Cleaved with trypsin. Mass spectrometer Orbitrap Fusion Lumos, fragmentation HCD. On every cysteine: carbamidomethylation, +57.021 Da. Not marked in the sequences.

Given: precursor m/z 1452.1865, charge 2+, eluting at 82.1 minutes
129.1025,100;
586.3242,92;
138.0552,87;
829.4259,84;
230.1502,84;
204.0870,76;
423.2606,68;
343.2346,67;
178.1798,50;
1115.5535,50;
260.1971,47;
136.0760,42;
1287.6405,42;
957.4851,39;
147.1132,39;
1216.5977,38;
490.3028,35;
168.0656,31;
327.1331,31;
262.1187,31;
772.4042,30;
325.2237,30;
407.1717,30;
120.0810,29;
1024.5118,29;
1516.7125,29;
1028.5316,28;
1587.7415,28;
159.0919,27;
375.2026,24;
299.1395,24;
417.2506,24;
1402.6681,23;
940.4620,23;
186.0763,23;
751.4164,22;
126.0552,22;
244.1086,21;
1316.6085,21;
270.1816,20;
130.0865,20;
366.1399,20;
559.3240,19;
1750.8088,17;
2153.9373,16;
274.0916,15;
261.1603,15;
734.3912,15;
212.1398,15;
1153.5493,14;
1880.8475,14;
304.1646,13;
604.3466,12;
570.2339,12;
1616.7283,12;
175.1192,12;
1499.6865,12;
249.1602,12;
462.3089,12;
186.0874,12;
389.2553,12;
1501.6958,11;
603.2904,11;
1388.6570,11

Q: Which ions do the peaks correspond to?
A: 147.1132 y1 +K | 260.1971 y2 +L | 423.2606 y3 +Y | 586.3242 y4 +Y | 772.4042 y5 +W | 829.4259 y6 +G | 957.4851 y7 +Q | 1115.5535 y9 +SA | 1216.5977 y10 +T | 1287.6405 y11 +A | 1402.6681 y12 +D | 1516.7125 y13 +N | 1587.7415 y14 +A | 1750.8088 y15 +Y | 230.1502 b2 +TK | 343.2346 b3 +I | 490.3028 b4 +F | 604.3466 b5 +N | 751.4164 b6 +F | 1024.5118 b9 +GTD | 1153.5493 b10 +E | 1316.6085 b11 +Y | 1501.6958 b13 +AN | 1616.7283 b14 +D | 129.1025 y1-H2O | 130.0865 y1-NH3 | 940.4620 y7-NH3 | 1499.6865 y13-NH3 | 212.1398 b2-H2O | 325.2237 b3-H2O | 734.3912 b6-NH3 | 462.3089 a4 | 186.0874 internal-AN | 244.1086 internal-GW | 261.1603 internal-IF | 262.1187 internal-FN | 299.1395 internal-YY-CO | 327.1331 internal-YY | 375.2026 internal-IFN | 389.2553 internal-KIF | 407.1717 internal-GWY | 570.2339 internal-GWYY | 120.0810 immonium F | 136.0760 immonium Y | 159.0919 immonium W

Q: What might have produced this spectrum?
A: TKIFNFGTDEYANDATSAQGWYYLK
Probability correct: 99%
Other contenders: none close